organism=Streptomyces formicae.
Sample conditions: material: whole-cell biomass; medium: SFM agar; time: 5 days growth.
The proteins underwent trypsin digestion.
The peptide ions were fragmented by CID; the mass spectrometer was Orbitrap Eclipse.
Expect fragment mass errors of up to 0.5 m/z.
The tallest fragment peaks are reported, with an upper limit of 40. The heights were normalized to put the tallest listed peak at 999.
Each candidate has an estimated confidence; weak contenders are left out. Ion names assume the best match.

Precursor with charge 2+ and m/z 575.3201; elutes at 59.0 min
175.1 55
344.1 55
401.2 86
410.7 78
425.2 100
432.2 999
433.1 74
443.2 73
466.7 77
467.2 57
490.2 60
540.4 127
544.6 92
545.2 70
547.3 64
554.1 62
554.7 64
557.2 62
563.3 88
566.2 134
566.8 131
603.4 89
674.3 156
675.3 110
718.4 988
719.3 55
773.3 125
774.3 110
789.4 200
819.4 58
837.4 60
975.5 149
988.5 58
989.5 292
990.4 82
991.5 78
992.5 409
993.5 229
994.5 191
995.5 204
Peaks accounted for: 175.1 [y1+ +R], 432.2 [y3+ +AW], 547.3 [y4+ +D], 490.2 [b2+ +(+304.21)-NA], 603.4 [b3+ +I], 718.4 [b4+ +D], 789.4 [b5+ +A], 975.5 [b6+ +W], 344.1 [y2-NH3+], 566.2 [precursor-H2O++], 433.1 [y3+ isotope], 719.3 [b4+ isotope]
Match: (+304.21)-NAIDAWR, firm
Modified residues: a TMTpro tag on the N-terminus
Chemical formula: C45[13C]7H81N13[15N]2O14
Backbone bonds with an ion: 5 of 6
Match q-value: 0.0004
Taxon: Streptomyces formicae
Precursor neutral mass: 1148.626 Da
Stretches of unproven order: N1-A2